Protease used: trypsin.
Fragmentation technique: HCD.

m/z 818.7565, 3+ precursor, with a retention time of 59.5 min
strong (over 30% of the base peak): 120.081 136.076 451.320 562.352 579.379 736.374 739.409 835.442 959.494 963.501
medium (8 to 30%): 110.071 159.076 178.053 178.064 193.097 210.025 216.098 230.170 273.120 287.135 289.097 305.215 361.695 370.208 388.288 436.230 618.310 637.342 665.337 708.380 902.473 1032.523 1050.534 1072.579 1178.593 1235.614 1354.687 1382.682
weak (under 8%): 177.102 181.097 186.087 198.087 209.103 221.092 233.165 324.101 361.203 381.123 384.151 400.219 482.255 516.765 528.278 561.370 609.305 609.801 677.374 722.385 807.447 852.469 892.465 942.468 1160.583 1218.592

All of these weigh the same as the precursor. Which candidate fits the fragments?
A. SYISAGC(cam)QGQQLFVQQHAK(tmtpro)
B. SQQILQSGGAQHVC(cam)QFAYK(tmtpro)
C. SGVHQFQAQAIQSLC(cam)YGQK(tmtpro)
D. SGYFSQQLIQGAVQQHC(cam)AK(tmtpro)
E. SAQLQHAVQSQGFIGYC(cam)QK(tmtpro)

Candidate E, SAQLQHAVQSQGFIGYC(cam)QK(tmtpro).

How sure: almost certain, 99%
What each peak is: imm(H) at 110.071 | imm(F) at 120.081 | imm(Y) at 136.076 | b2 at 159.076 | int. QG at 186.087 | int. GY-CO at 193.097 | int. QS-H2O at 198.087 | int. HA at 209.103 | int. QS at 216.098 | int. GY at 221.092 | int. SQG at 273.120 | b3 at 287.135 | int. C(cam)Q at 289.097 | tag ion at 305.215 | int. YC(cam) at 324.101 | y3-NH3++ at 361.695 | y3++ at 370.208 | int. GYC(cam) at 381.123 | b4 at 400.219 | int. QHAV at 436.230 | y1 at 451.320 | b9++ at 482.255 | b10-H2O++ at 516.765 | b5 at 528.278 | y2-H2O at 561.370 | y2-NH3 at 562.352 | y2 at 579.379 | b12-H2O++ at 609.305 | b12-NH3++ at 609.801 | b12++ at 618.310 | a6 at 637.342 | b6 at 665.337 | a7 at 708.380 | y3-NH3 at 722.385 | b7 at 736.374 | y3 at 739.409 | a8 at 807.447 | b8 at 835.442 | y4 at 902.473 | y5-NH3 at 942.468 | y5 at 959.494 | b9 at 963.501 | b10-H2O at 1032.523 | b10 at 1050.534 | y6 at 1072.579 | b11-H2O at 1160.583 | b11 at 1178.593 | b12-NH3 at 1218.592 | b12 at 1235.614 | a13 at 1354.687 | b13 at 1382.682